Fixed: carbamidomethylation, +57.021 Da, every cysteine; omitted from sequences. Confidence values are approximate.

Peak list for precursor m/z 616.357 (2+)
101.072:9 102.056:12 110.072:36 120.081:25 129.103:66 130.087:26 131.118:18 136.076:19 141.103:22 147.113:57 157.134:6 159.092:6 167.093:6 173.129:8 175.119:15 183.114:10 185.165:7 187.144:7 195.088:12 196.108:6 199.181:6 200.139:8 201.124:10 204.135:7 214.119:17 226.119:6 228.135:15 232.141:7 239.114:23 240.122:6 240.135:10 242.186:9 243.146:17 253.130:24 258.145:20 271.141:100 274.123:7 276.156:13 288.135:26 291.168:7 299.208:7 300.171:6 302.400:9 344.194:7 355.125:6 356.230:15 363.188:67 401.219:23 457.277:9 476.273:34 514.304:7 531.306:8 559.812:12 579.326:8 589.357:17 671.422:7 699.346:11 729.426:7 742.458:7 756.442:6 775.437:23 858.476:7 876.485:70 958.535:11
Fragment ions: 102.056 (Imm-E), 129.103 (y1-H2O), 130.087 (y1-NH3), 147.113 (y1), 159.092 (Imm-W), 258.145 (y2-H2O), 276.156 (y2), 356.230 (b2), 363.188 (y3), 401.219 (int TWL), 457.277 (b3), 476.273 (y4), 514.304 (int TWLL), 559.812 (y8++), 589.357 (y5), 756.442 (b5), 775.437 (y6), 858.476 (y7-H2O), 876.485 (y7)
Rank 1: LK[+114.0429]TWLLSEK, 0.99
Chemical formula: C57H94N14O16
Monoisotopic mass: 1230.6972 Da
Share of listed intensity explained: 45%
Bonds covered: 8 of 8
Taxon: Homo sapiens

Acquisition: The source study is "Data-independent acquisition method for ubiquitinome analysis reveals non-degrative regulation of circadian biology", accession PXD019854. Sample source (organism): Homo sapiens. Recorded for this sample: strain: U2OS; material: cells; treatment: MG132 (proteasome inhibitor); dose: 10 µM; time: 4 h; medium: DMEM with 10% fetal bovine serum; extract: diGly (K-ε-GG) antibody enrichment; fraction: pool P2. The proteins were cleaved with trypsin. Note that the data were acquired on Q Exactive with HCD fragmentation.